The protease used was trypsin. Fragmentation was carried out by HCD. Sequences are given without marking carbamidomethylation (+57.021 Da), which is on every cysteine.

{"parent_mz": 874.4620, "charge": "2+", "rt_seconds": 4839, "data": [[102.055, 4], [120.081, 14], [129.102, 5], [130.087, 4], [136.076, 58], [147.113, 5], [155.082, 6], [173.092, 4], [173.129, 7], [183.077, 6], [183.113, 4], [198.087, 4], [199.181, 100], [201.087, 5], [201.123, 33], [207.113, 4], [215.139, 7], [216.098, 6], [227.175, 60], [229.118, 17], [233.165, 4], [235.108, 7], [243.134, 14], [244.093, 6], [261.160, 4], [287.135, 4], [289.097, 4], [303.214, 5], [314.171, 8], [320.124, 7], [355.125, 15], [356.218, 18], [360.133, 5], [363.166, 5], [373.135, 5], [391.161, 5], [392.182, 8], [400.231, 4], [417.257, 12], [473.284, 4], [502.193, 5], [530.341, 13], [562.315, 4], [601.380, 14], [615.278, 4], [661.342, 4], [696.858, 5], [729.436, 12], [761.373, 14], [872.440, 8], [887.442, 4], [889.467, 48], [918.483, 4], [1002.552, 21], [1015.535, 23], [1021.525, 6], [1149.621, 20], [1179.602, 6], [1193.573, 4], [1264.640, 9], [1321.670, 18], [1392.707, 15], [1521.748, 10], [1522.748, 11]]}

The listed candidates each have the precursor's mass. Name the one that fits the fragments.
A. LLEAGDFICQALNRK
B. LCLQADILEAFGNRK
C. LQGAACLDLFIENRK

Option A.

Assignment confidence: very strong, 99%
What each peak is: a2 199.181, b2 227.175, y7 889.467, y8 1002.552, y9 1149.621, y11 1321.670, b3 356.218, y12 1392.707, y13++ 761.373, internal LE 243.134, y5 601.380, F immonium 120.081, y4 530.341, y3 417.257, y6 729.436, y13 M+1 1522.748, y13 1521.748, y10 1264.640, internal LEA 314.171, y7-NH3 872.440, internal GDF 320.124, internal LE-CO 215.139, internal AGD 244.093, internal EA-H2O 183.077, y2 303.214, y12++ 696.858, internal EAGD 373.135, internal EA 201.087, internal AGDF 391.161, y1-H2O 129.102, y1 147.113, internal CQA 360.133, internal FI 261.160, internal EA-CO 173.092, E immonium 102.055, y1-NH3 130.087, internal CQ 289.097, y11++ 661.342, internal FI-CO 233.165, y3-NH3 400.231